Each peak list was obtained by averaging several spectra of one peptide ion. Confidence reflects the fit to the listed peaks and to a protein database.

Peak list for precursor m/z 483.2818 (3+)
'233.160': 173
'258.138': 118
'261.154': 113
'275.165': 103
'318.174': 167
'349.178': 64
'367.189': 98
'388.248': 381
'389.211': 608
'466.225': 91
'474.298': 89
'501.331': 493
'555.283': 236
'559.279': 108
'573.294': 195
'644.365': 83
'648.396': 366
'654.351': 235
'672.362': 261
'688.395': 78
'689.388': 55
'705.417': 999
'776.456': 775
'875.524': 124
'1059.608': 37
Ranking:
#1 FLQPSVAGFLLQK | 99%
Mods: none | Theoretical neutral mass: 1446.8235 Da
Assigned peaks: {"233.160": "a2", "258.138": "y2-NH3", "261.154": "b2", "275.165": "y2", "318.174": "GFL internal", "388.248": "y3", "389.211": "b3", "501.331": "y4", "555.283": "b5-H2O", "559.279": "PSVAGF internal", "573.294": "b5", "644.365": "a6", "648.396": "y5", "654.351": "b6-H2O", "672.362": "b6", "688.395": "y6-NH3", "689.388": "y6-NH3+i", "705.417": "y6", "776.456": "y7", "875.524": "y8", "1059.608": "y10"}

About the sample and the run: The origin of the sample is Zea mays. Fragmentation method: CID.